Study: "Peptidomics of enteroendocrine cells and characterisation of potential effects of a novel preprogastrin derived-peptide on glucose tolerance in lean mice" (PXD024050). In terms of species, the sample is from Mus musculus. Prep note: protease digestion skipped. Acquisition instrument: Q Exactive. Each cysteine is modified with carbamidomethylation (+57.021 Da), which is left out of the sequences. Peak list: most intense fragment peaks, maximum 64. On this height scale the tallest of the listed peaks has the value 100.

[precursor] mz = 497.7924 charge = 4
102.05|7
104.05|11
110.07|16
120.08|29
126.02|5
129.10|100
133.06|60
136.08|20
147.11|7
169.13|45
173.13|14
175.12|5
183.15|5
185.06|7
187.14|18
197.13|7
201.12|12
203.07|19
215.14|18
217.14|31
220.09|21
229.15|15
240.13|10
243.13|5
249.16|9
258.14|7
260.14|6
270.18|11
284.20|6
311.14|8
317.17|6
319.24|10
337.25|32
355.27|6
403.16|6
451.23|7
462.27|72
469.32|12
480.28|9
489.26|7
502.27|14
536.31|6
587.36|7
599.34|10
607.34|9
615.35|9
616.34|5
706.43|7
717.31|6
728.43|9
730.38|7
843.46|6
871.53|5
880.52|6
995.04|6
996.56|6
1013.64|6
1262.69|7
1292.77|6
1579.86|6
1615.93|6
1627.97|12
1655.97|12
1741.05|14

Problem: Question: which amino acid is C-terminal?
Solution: Asparagine, written N.

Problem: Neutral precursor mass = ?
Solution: Mass (neutral) 1987.140 Da, computed as (m/z − 1.00728) × 4.

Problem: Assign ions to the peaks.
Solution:
| m/z | ion |
|---|---|
| 133.06 | y1 |
| 220.09 | y2 |
| 1615.93 | y14 |
| 502.27 | b4 |
| 615.35 | b5 |
| 728.43 | b6 |
| 843.46 | b7 |
| 1655.97 | b14 |
| 203.07 | y2-NH3 |
| 217.14 | a2 |
| 587.36 | a5 |
| 1627.97 | a14 |
| 102.05 | Imm-E |
| 104.05 | Imm-M |

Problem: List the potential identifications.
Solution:
  LMKEILDKKVEKVTISN | 0.99

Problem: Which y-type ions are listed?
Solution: y1, y2 and y14.

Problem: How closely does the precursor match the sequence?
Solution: Referenced to the computed m/z of 497.7920, the error is +0.9 ppm.

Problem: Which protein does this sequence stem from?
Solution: Heat shock protein HSP 90-beta (Hsp90ab1, P11499), residues 566 to 582.